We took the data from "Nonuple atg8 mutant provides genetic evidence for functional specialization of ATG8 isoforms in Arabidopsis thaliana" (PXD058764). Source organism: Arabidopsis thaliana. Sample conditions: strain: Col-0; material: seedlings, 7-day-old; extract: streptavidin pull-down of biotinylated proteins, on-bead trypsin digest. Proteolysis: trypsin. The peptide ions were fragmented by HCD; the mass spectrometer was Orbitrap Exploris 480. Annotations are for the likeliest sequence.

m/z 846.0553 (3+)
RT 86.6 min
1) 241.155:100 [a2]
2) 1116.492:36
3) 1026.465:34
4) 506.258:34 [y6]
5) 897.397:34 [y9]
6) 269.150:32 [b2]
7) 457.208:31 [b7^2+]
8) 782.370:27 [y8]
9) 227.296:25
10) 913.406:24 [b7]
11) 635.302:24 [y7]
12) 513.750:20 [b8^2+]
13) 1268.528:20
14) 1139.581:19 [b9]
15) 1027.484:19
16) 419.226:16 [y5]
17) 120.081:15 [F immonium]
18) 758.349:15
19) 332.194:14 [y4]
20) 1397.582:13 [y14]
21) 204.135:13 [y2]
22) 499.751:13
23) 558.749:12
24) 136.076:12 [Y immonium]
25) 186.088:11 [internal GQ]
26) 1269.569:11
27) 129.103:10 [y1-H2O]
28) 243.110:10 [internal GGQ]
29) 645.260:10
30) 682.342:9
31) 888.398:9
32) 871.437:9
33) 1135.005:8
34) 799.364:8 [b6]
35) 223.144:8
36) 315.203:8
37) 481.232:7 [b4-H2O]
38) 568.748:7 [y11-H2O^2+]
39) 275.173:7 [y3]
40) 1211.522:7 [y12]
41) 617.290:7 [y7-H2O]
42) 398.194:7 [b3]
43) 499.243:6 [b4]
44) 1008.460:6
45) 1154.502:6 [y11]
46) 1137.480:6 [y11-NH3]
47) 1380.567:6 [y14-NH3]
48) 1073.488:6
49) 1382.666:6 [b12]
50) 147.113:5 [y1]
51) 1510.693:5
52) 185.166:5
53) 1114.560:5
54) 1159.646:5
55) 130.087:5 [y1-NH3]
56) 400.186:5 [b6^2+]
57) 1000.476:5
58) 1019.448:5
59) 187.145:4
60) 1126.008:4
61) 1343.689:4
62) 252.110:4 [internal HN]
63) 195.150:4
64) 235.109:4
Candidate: (+26.02)-EIETYHNLLEGGQEDFESSGAGK [90%]
Modifications: an acetaldehyde adduct on the N-terminus
Calculated mass: 2535.1401 Da
Intensity explained: 64%
Bond coverage: 18 of 22
Source protein: Keratin, type I cytoskeletal 9 (KRT9, P35527)
Protein positions: 450-472
Taxon: Homo sapiens
Precursor neutral mass: 2535.144 Da